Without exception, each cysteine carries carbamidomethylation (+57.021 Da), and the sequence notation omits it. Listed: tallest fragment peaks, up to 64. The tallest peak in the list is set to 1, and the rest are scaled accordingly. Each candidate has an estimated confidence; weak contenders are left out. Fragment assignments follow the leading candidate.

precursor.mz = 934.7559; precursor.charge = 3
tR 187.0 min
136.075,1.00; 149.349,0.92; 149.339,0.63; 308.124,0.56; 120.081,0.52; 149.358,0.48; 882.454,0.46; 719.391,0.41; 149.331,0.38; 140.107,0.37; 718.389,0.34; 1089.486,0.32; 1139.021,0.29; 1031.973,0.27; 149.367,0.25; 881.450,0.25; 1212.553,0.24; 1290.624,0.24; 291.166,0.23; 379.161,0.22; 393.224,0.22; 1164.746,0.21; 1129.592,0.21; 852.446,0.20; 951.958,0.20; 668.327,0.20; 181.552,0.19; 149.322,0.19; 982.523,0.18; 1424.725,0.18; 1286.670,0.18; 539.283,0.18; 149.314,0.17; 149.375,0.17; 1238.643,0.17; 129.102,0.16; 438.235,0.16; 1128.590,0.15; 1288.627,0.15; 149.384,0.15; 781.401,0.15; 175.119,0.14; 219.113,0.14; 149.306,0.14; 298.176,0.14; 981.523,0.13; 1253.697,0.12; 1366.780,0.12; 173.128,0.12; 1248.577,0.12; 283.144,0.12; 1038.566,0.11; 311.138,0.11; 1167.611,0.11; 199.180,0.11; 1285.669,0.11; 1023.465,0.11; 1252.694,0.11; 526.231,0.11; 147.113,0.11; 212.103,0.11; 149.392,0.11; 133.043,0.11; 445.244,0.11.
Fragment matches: 147.11 [y1], 291.17 [y3], 438.24 [y4], 539.28 [y5], 668.33 [y6], 852.45 [y8], 1167.61 [y10], 1238.64 [y11], 1424.73 [y12], 951.96 [y16++], 1031.97 [y17++], 1089.49 [y18++], 1139.02 [y19++], 1212.55 [y20++], 308.12 [b3], 379.16 [b4], 526.23 [b5], 129.10 [y1-H2O], 1023.47 [y17-NH3++], 120.08 [imm F], 133.04 [imm C(cam)], 136.08 [imm Y]
Shortlist: {"SGYAFVDCPDEHWAMK[Propionyl]AIETFSGK": 0.85, "something else": 0.15}
Chemical formula: C126H180N30O39S2 | Share of listed intensity explained: 38% | Bond coverage: 15 of 23 | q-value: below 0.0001 | Protein match: Insulin-like growth factor 2 mRNA-binding protein 1 (IGF2BP1, Q9NZI8) | Precursor neutral mass: 2801.246 Da | Order not shown by the fragments: S1-Y3, P9-H12, M15-K16, A17-I18, S22-G23

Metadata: Species listed for the study: Escherichia coli and Homo sapiens. Conditions of this sample: strain: A549; material: cells; treatment: 4% formaldehyde fixation; dose: 1 mM labeling reagent; time: 30 min labeling; medium: Ham's F-12K with 10% FBS. For digestion, trypsin was used. Instrument used: Orbitrap Eclipse. Fragmentation used: HCD.